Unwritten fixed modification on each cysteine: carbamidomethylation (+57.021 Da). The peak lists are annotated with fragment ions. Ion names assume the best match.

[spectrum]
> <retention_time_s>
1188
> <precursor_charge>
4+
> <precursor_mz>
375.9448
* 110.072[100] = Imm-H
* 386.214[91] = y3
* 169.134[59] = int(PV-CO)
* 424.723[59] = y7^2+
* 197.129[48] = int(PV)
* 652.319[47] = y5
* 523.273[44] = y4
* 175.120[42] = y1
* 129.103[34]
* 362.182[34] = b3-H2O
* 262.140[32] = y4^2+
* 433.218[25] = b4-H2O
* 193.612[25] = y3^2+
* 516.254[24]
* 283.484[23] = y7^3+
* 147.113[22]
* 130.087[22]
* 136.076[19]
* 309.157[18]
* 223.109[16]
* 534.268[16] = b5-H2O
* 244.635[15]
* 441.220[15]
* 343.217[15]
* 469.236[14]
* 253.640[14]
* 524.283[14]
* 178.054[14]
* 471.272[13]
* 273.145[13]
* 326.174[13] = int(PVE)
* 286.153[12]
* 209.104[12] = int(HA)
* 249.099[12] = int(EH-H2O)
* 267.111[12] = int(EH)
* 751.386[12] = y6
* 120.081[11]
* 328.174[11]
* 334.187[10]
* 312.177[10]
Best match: ELHATTPVEHPNR, 0.98
Mods: none | Explained intensity: 68% | Species: Homo sapiens | Neutral mass: 1499.750 Da | Order not shown by the fragments: E1-T6, P11-N12

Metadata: The biological source of the sample is Homo sapiens. Sample conditions: treatment: SP1 motif DNA; method: label-free; reduction/alkylation: DTT and iodoacetamide. Cleaved with trypsin. The fragments were produced by HCD.